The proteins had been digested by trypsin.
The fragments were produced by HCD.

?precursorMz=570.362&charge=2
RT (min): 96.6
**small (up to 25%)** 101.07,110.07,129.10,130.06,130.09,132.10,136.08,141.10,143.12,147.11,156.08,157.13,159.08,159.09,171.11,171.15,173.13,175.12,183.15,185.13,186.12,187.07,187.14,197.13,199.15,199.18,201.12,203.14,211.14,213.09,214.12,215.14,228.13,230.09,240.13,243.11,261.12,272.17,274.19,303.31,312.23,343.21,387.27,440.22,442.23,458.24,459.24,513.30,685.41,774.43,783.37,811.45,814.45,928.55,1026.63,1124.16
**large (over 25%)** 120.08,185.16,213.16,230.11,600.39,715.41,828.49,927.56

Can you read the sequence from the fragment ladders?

From precursor m/z 570.362 and charge 2+, the neutral mass comes to 1138.709 Da.

The y series is read from the C-terminus and starts from water plus a proton (19.018):
y1 175.12: +156.10 = R
y2 274.19: +99.07 = V
y3 387.27: +113.08 = L/I
y5 600.39: +213.12 = perhaps G + R, or N + V (order unknown)
y6 715.41: +115.02 = D
y7 828.49: +113.08 = L/I
y8 927.56: +99.07 = V
y9 1026.63: +99.07 = V
Difference between MH+ and the last y ion: 113.09 = L/I

b-ion ladder, read starting at the N-terminus, from a single proton (1.007):
b2 213.16: +212.15 = perhaps L/I + V (order unknown)
b3 312.23: +99.07 = V

Combined: LVVLD{213.12}LVR. These steps give only the mass of each gap. Read L as L or I.

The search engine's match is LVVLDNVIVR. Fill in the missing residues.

213.12 Da is NV, whose residues add up to 213.111.
Calculated mass 1138.707 Da; observed 1138.709 Da.

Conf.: confident
Ion assignments:
y1: 175.12
a2: 185.16
internal NV-CO: 186.12
b2: 213.16
internal NV: 214.12
y2: 274.19
b3: 312.23
y3: 387.27
y5: 600.39
y6: 715.41
y7: 828.49
y8: 927.56
y9: 1026.63